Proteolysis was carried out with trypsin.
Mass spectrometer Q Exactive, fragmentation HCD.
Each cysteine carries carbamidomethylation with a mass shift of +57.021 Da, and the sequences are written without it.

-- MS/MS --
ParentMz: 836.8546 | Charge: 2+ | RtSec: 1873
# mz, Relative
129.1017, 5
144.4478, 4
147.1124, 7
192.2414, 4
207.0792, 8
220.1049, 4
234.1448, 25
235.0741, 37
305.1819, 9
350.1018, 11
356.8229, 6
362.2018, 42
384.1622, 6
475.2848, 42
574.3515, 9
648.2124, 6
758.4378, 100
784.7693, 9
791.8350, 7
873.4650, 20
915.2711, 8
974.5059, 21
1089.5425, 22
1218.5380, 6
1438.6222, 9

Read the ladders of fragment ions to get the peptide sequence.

The 2+ precursor at m/z 836.8546 corresponds to a neutral mass of 1671.695 Da.

y ions: C-terminus first, starting mass water plus a proton (19.018):
y1 147.1124: +128.0946 = K
y2 234.1448: +87.0324 = S
y3 305.1819: +71.0371 = A
y4 362.2018: +57.0199 = G
y5 475.2848: +113.0830 = L/I
y6 574.3515: +99.0667 = V
y8 758.4378: +184.0863 = a gap (could be P + S, in either order)
y9 873.4650: +115.0272 = D
y10 974.5059: +101.0409 = T
y11 1089.5425: +115.0366 = D
y? 1438.6222: +349.0797 = an unresolved gap
Interval from the last y ion to the full peptide (MH+): 234.08 = a gap (could be M(+15.99) + S, in either order)

Here is the b series, read from the N-terminus and starting from a proton (1.007):
b2 235.0741: +234.0668 = a gap (could be M(+15.99) + S, in either order)
b3 350.1018: +115.0277 = D
b? 915.2711: +565.1693 = an unresolved gap

Joining the ladders at b 350.1018 and y 1089.5425: 234.06 = a gap (could be M(+15.99) + S, in either order)

Together the steps give [234.0668]D[234.06]DTD[184.0863]VLGASK, with each open stretch written as its mass. Each L may be isoleucine.

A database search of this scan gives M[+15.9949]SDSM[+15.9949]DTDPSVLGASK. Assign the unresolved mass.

M[+15.9949]S accounts for the 234.0668 gap (calc. 234.067).
SM[+15.9949] accounts for the 234.06 gap (calc. 234.067).
PS accounts for the 184.0863 gap (calc. 184.085).
Peptide mass: 1671.697 Da (calculated).

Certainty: 99%
Labelled peaks: 129.1017 = y1-H2O, 147.1124 = y1, 207.0792 = a2, 234.1448 = y2, 235.0741 = b2, 305.1819 = y3, 350.1018 = b3, 362.2018 = y4, 475.2848 = y5, 574.3515 = y6, 758.4378 = y8, 873.4650 = y9, 915.2711 = b8, 974.5059 = y10, 1089.5425 = y11, 1438.6222 = y14